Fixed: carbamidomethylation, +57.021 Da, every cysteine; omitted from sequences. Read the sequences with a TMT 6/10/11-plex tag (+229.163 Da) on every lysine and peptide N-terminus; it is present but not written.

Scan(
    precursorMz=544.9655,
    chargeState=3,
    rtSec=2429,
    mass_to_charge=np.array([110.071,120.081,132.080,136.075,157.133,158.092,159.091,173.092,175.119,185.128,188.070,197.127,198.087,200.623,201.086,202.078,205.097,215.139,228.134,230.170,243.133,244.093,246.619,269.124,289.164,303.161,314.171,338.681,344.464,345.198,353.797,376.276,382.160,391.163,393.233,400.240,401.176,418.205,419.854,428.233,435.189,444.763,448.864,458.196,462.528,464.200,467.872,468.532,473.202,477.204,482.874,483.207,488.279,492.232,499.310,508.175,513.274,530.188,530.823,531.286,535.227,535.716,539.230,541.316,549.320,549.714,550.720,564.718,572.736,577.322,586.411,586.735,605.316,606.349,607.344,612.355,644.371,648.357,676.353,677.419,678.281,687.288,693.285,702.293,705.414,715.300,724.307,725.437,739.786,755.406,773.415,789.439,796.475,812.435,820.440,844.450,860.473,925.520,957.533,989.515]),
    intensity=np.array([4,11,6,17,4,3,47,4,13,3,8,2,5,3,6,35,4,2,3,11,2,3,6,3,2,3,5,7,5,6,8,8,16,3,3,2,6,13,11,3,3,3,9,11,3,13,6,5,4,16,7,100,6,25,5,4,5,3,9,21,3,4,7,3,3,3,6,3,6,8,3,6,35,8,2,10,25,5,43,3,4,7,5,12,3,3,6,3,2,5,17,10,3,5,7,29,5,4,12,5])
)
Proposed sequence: DM(ox)LAIAELINER (prob. 99%)
Modifications: oxidation on M2; Chemical formula: C67[13C]4H122N17[15N]O23S; Calculated mass: 1631.8755 Da; Mass error: -0.5 ppm; Explained intensity: 37%; Backbone bonds with an ion: 10 of 11; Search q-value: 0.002
Fragment ions: y1-NH3 158.092, y1 175.119, cleaved tag 230.170, internal IAE 314.171, b1 345.198, y3-NH3 401.176, y3 418.205, b2-CH4SO 428.233, b2 492.232, y4-H2O 513.274, y4 531.286, b3-CH4SO 541.316, a3 577.322, b3 605.316, b4-CH4SO 612.355, y5 644.371, a4 648.357, b4 676.353, b5-CH4SO 725.437, y6-H2O 755.406, y6 773.415, b5 789.439, b6-CH4SO 796.475, y7 844.450, b6 860.473, b7-CH4SO 925.520, y8 957.533, b7 989.515

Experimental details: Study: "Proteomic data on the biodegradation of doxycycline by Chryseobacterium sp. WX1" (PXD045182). The material is from Chryseobacterium sp. P567. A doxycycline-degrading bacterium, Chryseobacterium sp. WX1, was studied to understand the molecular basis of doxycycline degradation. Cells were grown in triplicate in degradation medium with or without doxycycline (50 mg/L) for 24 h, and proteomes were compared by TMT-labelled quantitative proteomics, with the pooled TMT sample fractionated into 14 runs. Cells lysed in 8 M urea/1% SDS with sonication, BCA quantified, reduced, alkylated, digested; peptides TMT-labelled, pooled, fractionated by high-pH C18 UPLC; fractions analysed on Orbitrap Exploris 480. Recorded for this sample: strain: WX1; material: cells; time: 24 h; medium: doxycycline degradation medium. Proteins were cut into peptides with trypsin. Instrument = Orbitrap Exploris 480; fragmentation = HCD.